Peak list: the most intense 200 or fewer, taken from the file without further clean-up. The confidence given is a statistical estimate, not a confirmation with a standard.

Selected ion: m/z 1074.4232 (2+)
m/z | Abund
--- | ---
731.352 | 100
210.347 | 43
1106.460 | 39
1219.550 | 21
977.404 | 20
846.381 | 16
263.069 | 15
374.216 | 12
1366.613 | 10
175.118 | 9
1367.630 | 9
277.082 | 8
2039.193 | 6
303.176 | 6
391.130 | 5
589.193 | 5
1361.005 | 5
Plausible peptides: {"M[Oxidation]DENM[Oxidation]EFLEMDPEMAQR": "99%"}
Calculated mass: 2146.8316 Da; Mass error: +0.1 ppm; Matched intensity: 79%; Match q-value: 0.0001; Source protein: Vegetative protein 296 (sufC, P80866); Position in protein: 126-142; Observed mass: 2146.832 Da; Order not fixed by the main ion series: M1-D2, E3-E6, P12-M14
Annotated peaks: y_1 = 175.118, y_2 = 303.176, y_3 = 374.216, y_6 = 731.352, y_7 = 846.381, y_8 = 977.404, y_9 = 1106.460, y_10 = 1219.550, y_11 = 1366.613, b_2 = 263.069, b_5-CH4SO = 589.193, internal-ENM[Oxidation] = 391.130

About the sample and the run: Taxonomy: Bacillus subtilis subsp. subtilis str. 168. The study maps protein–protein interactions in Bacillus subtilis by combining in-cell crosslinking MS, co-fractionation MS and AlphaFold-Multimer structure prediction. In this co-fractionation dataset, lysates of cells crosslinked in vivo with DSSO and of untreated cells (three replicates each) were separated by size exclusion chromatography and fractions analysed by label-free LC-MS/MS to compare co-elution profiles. Conditions of this sample: strain: 168. The digest was prepared with trypsin. Acquisition was done on Q Exactive.